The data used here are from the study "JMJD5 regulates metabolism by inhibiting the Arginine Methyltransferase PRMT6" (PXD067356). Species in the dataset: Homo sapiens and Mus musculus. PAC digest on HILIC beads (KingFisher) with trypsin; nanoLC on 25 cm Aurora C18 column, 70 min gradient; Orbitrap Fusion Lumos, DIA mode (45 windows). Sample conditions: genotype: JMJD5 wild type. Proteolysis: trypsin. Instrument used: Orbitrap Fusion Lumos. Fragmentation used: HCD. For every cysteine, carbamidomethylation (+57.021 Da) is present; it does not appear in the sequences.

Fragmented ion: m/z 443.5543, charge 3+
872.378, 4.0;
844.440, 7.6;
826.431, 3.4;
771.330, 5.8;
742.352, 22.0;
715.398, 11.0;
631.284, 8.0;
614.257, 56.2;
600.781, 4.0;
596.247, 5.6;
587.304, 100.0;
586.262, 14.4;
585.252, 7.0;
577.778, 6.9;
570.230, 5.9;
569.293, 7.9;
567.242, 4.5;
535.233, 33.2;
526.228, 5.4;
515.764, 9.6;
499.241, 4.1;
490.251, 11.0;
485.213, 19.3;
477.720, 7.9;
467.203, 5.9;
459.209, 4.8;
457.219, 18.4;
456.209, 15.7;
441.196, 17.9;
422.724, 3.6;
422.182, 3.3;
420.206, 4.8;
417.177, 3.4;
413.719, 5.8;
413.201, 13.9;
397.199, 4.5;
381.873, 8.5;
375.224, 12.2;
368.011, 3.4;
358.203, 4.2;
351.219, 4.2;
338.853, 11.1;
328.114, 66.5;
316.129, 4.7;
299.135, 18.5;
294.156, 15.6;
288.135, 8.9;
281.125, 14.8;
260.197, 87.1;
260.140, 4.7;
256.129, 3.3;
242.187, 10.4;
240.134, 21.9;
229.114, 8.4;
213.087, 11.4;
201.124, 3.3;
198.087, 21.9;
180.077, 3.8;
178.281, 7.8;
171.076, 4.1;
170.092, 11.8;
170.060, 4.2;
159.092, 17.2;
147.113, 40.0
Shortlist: {"QS[-18.0106]TWEKPDDLK": "75%", "QST[-18.0106]WEKPDDLK": "15%"}
Measured neutral mass: 1327.641 Da
Peak labels under the best match: 147.113 [y(1)+] | 159.092 [Imm-W] | 170.092 [a(2)+] | 171.076 [internal S[-18.0106]T] | 180.077 [b(2)-H2O+] | 198.087 [b(2)+] | 213.087 [internal PD] | 242.187 [y(2)-H2O+] | 260.140 [internal TW-CO] | 260.197 [y(2)+] | 281.125 [b(3)-H2O+] | 288.135 [internal TW] | 294.156 [y(5)++] | 299.135 [b(3)+] | 316.129 [internal WE] | 328.114 [internal PDD] | 358.203 [y(6)++] | 375.224 [y(3)+] | 413.719 [y(7)-H2O++] | 417.177 [internal TWE] | 420.206 [b(7)++] | 422.724 [y(7)++] | 441.196 [internal PDDL] | 456.209 [internal KPDD] | 457.219 [a(4)+] | 467.203 [b(4)-H2O+] | 477.720 [b(8)++] | 485.213 [b(4)+] | 490.251 [y(4)+] | 515.764 [y(8)++] | 526.228 [b(9)-H2O++] | 535.233 [b(9)++] | 569.293 [y(5)-H2O+] | 586.262 [a(5)+] | 587.304 [y(5)+] | 596.247 [b(5)-H2O+] | 614.257 [b(5)+] | 715.398 [y(6)+] | 742.352 [b(6)+] | 826.431 [y(7)-H2O+] | 844.440 [y(7)+]